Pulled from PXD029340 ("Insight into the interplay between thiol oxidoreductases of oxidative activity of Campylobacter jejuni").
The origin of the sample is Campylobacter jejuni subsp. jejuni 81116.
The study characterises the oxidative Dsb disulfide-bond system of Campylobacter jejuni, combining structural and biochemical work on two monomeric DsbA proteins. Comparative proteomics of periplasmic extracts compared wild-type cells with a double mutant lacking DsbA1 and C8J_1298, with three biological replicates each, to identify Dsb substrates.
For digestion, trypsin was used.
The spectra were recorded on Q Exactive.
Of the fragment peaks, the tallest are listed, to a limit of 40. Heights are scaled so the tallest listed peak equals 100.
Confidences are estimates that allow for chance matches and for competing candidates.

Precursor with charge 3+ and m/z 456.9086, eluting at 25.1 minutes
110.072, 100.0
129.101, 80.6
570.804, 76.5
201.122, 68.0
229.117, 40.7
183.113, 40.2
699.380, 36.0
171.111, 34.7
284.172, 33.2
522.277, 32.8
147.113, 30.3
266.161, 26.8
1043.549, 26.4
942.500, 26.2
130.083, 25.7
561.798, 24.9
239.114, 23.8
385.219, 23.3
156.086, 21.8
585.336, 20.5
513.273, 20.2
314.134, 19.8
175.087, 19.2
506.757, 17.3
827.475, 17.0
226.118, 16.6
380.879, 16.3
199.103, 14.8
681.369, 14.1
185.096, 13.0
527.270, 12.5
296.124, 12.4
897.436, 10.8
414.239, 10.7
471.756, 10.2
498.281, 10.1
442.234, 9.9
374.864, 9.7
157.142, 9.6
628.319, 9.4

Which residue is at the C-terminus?
The residue is lysine (K).

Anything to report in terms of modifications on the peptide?
No, none.

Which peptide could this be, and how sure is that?
IDPTDKNSLTHK (0.99)

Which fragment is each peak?
147.113 y1 +K, 284.172 y2 +H, 385.219 y3 +T, 585.336 y5 +SL, 699.380 y6 +N, 827.475 y7 +K, 414.239 y7 2+, 942.500 y8 +D, 471.756 y8 2+, 1043.549 y9 +T, 522.277 y9 2+, 570.804 y10 2+ +P, 628.319 y11 2+ +D, 229.117 b2 +ID, 129.101 y1-H2O, 266.161 y2-H2O, 681.369 y6-H2O, 513.273 y9-H2O 2+, 561.798 y10-H2O 2+, 201.122 a2, 239.114 int(TH), 296.124 int(DPT-H2O), 314.134 int(DPT), 110.072 immonium H

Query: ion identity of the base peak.
The ion at m/z 110.072 is immonium H, corresponding to the immonium ion of histidine.

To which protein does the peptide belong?
Thiol:disulfide interchange protein DsbA/DsbL (BG735_07995, A0A5T0YLL4), residues 108 to 119 (other genes whose proteins hold it: 16).